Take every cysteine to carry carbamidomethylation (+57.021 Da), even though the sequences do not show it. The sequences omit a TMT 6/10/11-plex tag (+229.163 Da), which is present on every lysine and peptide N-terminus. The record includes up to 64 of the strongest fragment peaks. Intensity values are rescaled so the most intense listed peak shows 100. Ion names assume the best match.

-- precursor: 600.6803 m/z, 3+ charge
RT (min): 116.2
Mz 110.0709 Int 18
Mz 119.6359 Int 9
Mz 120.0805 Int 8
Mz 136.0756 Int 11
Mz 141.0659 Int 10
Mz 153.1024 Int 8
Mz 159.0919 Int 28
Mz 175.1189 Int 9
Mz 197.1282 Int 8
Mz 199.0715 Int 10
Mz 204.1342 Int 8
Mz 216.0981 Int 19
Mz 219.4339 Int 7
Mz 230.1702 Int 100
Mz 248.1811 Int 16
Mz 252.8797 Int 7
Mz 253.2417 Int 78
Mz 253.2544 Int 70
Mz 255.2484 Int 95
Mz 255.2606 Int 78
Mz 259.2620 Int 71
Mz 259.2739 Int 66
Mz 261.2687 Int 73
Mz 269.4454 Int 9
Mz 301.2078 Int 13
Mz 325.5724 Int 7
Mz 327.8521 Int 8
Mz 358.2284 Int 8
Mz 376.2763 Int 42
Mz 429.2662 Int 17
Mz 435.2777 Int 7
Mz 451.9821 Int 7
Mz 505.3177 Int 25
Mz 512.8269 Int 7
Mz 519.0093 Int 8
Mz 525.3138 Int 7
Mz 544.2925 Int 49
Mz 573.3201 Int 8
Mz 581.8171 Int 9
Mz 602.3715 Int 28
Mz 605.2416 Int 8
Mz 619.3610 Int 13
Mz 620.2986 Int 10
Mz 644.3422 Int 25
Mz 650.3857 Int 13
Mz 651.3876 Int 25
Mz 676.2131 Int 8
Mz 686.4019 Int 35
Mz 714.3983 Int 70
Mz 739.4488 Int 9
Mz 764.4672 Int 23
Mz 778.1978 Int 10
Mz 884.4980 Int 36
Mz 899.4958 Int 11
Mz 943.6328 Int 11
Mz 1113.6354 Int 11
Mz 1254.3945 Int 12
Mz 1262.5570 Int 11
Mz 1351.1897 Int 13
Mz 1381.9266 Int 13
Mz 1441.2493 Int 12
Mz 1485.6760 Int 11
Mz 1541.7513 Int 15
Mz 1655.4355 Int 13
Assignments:
- 230.1702: whole tag
- 301.2078: b1+
- 358.2284: b2+
- 376.2763: y1+
- 429.2662: b3+
- 505.3177: y2+
- 544.2925: b4+
- 602.3715: y3+
- 686.4019: a6+
- 714.3983: b6+
- 884.4980: b8+
- 899.4958: y6-NH3+
Putative peptide: AGAN(+0.98)GLLGVNTPEK [near certain]
Mods: deamidation on N4
Chemical formula: C73[13C]8H136N18[15N]2O25
Theoretical neutral mass: 1799.0195 Da
Bonds covered: 9 of 13
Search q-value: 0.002
Protein: Acyl-CoA dehydrogenase/oxidase N-terminal domain-containing protein (MGAL_10B044758, A0A8B6CNH5)
Position in protein: 100-113
Order taken from the database: G5-L6, L7-G8, V9-T11

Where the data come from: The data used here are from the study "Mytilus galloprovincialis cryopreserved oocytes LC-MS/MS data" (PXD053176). Sample source (organism): Mytilus galloprovincialis. Sample conditions: material: oocytes; multiplexed conditions: seawater control, DMSO 1.5 M, ethylene glycol 1.5 M, each cryoprotectant with flash freezing or monitored slow freezing; fraction: 4. Enzymatic digestion was performed using trypsin. Data acquired on LTQ Orbitrap Elite.